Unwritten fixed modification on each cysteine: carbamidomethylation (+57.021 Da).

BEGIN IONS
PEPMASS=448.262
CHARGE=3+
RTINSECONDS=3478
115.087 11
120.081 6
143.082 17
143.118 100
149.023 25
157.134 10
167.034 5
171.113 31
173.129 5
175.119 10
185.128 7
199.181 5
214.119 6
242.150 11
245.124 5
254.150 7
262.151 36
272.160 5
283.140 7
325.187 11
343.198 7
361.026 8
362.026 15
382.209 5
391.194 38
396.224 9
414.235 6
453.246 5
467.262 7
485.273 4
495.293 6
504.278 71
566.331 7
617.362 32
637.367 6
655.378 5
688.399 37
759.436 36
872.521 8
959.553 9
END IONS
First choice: GIAAASLAAILESR
Reliability: 0.99
Mods: none
Molecular formula: C58H103N17O19
Calculated monoisotopic mass: 1341.7616 Da
Share of listed intensity explained: 81%
Bond coverage: 11 of 13
Protein's organism: Cupriavidus necator
Order not fixed by the main ion series: G1-I2
Identified fragments: y1+ at 175.119 | y2+ at 262.151 | y3+ at 391.194 | y4+ at 504.278 | y5+ at 617.362 | y6+ at 688.399 | y7+ at 759.436 | y8+ at 872.521 | y9+ at 959.553 | b2+ at 171.113 | b3+ at 242.150 | b8+ at 655.378 | y2-NH3+ at 245.124 | b6-H2O+ at 453.246 | b7-H2O+ at 566.331 | b8-H2O+ at 637.367 | a2+ at 143.118 | internal AA-CO at 115.087 | internal AA at 143.082 | internal IA-CO at 157.134 | internal IA at 185.128 | internal AAA at 214.119 | internal ASL-H2O at 254.150 | internal ASL at 272.160 | internal AASL at 343.198

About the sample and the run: The material is from Cupriavidus necator H16. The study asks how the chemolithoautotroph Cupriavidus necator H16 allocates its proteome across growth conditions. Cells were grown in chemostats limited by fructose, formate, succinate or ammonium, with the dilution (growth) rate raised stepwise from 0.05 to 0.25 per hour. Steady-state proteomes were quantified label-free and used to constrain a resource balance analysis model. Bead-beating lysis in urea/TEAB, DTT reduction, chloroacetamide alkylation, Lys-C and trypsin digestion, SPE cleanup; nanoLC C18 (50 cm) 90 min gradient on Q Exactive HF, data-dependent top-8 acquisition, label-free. Recorded for this sample: strain: H16 (DSM 428); genome: GCA_000009285.2; material: whole cells; setting: chemostat steady state; medium: minimal medium, ammonium limitation (fructose carbon source); dilution rate: 0.25 per hour. The proteins were cleaved with trypsin. Fragment spectra were generated by HCD and measured on Q Exactive HF.